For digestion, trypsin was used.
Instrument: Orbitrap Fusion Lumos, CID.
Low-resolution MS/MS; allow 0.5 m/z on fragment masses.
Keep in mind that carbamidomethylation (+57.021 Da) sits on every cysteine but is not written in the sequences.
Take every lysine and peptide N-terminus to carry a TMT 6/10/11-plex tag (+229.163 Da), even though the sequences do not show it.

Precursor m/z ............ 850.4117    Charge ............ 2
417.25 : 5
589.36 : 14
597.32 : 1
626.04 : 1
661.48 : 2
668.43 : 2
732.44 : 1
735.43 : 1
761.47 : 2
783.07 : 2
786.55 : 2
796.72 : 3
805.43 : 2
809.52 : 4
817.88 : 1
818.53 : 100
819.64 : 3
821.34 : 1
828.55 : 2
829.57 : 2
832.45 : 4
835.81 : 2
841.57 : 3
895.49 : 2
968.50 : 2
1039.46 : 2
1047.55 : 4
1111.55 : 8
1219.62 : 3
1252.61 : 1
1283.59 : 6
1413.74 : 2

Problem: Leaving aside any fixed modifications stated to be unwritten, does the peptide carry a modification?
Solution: Yes. To be listed: oxidation on M2.

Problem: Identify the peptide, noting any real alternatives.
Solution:
* AM(ox)NVAYTDGDLER (99%)

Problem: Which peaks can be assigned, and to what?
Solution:
417.25 → y3
589.36 → y5
732.44 → b5
841.57 → prec-H2O(2+)
895.49 → b6
1111.55 → b8
1283.59 → b10

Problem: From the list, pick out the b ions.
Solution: b5, b6, b8 and b10.

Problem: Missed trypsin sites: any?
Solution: No.